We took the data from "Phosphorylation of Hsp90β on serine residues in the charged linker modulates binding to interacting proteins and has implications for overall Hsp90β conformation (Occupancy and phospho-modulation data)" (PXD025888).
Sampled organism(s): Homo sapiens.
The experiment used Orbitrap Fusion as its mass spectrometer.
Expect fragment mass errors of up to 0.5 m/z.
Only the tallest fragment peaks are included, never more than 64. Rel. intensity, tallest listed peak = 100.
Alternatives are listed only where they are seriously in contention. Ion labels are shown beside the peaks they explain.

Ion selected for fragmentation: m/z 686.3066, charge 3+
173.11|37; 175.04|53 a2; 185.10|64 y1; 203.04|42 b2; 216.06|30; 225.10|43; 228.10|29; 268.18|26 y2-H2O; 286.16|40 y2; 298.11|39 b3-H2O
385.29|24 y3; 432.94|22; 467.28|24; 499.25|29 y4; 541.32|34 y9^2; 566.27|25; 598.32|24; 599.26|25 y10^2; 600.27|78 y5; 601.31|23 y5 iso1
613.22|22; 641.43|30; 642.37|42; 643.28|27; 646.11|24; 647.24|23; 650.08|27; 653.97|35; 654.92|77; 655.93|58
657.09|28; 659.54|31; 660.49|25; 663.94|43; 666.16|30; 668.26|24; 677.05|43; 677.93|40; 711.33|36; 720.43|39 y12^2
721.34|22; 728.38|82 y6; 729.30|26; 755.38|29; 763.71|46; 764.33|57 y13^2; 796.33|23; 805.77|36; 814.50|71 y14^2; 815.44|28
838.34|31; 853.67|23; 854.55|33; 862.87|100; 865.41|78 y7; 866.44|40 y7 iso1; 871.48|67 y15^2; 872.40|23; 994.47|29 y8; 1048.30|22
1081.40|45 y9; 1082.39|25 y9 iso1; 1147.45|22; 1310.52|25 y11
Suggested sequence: DSLNTSENDSEHQTNVTR(+10.01)
Confidence: near certain, 99%
Theoretical neutral mass: 2055.8969 Da
Share of listed intensity explained: 43%
Bonds covered: 16 of 17
Organism: Homo sapiens
Measured neutral mass: 2055.898 Da
Order not fixed by the main ion series: D1-S2